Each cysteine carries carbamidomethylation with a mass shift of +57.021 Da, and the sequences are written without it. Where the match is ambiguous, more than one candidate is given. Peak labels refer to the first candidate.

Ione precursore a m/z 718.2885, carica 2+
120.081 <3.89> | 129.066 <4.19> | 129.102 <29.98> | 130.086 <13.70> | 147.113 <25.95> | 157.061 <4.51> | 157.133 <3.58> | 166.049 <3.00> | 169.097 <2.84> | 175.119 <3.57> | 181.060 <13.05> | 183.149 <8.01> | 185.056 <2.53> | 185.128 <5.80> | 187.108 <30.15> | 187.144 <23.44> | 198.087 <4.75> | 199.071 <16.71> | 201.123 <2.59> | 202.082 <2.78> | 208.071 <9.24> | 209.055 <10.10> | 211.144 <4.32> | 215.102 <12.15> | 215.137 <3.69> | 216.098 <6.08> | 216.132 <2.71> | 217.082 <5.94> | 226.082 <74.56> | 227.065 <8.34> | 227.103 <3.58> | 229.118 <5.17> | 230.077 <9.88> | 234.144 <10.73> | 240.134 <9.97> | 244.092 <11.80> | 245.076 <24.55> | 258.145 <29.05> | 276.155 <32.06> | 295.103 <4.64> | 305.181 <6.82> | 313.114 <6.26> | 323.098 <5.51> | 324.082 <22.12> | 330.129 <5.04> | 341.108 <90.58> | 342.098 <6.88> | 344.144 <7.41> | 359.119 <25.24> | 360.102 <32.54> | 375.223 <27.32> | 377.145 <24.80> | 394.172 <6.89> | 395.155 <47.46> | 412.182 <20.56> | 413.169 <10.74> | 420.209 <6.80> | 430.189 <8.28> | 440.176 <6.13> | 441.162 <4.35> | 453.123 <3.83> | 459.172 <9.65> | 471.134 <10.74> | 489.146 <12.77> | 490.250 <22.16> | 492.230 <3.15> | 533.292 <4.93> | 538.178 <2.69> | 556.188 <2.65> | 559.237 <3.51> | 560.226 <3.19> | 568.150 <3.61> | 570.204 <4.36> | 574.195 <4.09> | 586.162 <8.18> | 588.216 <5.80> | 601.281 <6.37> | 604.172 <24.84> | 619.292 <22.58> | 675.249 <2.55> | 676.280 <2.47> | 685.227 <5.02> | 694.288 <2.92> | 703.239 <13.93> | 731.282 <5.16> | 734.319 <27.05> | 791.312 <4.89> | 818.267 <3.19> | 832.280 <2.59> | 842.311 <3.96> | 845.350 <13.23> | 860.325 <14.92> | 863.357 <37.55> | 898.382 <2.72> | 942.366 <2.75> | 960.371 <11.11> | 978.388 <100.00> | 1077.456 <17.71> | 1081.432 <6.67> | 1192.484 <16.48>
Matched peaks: 978.388 = y8; 341.108 = b3-H2O; 226.082 = b2-H2O; 863.357 = y7; 360.102 = internal DED; 276.155 = y2; 187.108 = internal DV-CO; 129.102 = y1-H2O; 258.145 = y2-H2O; 375.223 = y3; 734.319 = y6; 147.113 = y1; 359.119 = b3; 245.076 = internal DE; 619.292 = y5; 490.250 = y4; 1077.456 = y9; 1192.484 = y10; 130.086 = y1-NH3; 845.350 = y7-H2O; 489.146 = internal DEDE; 215.102 = internal DV; 244.092 = b2; 960.371 = y8-H2O; 230.077 = internal ND; 459.172 = internal DVDE; 227.065 = b2-NH3; 344.144 = internal VDE; 601.281 = y5-H2O; 440.176 = b4-H2O; 216.098 = a2; 217.082 = internal DE-CO; 229.118 = internal VE; 330.129 = internal DVD; 685.227 = b6-NH3; 441.162 = b4-NH3; 202.082 = internal ND-CO; 556.188 = b5-NH3; 201.123 = internal VE-CO
First choice: ENDVDEDEDVEK
Conf.: 0.99
Other contenders: n/a
Modified residues: none; Molecular formula: C56H86N14O30; Theoretical neutral mass: 1434.5634 Da; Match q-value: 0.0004; Measured neutral mass: 1434.562 Da; Residues whose order the peaks leave open: E1-N2

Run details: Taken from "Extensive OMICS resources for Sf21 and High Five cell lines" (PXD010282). Species listed for the study: Spodoptera frugiperda and Trichoplusia ni. The sample: strain: Sf21; material: cells; extract: tryptic peptides, high pH reversed-phase prefractionated; method: MaxQuant Andromeda peak list, HCD FTMS. Enzyme used for proteolysis: trypsin. These are deconvoluted peaks, so an ion of higher charge, the precursor included, can appear at its 1+ m/z.